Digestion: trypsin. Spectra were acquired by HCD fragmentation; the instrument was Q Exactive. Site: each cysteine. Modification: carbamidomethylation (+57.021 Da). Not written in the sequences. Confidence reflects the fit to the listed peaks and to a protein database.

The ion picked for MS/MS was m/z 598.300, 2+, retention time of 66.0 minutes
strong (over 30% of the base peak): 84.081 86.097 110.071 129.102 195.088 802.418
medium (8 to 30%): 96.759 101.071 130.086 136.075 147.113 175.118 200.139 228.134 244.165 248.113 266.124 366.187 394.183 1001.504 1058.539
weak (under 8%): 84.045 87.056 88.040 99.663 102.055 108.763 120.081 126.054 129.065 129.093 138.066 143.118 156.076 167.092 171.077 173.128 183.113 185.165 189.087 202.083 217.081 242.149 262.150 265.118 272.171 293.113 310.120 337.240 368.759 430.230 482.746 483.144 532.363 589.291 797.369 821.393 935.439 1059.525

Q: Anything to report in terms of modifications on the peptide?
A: No, there is none to report.

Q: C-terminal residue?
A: R, arginine.

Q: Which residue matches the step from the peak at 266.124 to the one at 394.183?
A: Observed difference: 128.059. Matching residue: glutamine (Q). Residue mass: 128.059.

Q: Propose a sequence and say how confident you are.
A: HGAQPLGWSSR (confident)

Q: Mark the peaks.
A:
110.071: immonium H
86.097: immonium L/I
195.088: b2
802.418: y7
1058.539: y10
394.183: b4
266.124: b3
248.113: b3-H2O
1001.504: y9
175.118: y1
101.071: immonium Q
366.187: a4
167.092: a2
84.045: immonium Q-NH3
262.150: y2
589.291: parent-H2O++
129.065: internal GA

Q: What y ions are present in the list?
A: y1, y2, y7, y9 and y10.

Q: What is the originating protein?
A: SCP domain-containing protein (TRIADDRAFT_51643, B3RKD7, Trichoplax adhaerens), residues 429 to 439.

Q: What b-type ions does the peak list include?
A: b2, b3 and b4.

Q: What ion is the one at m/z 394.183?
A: m/z 394.183 is b4: the first 4 residues (HGAQ), charge 1+.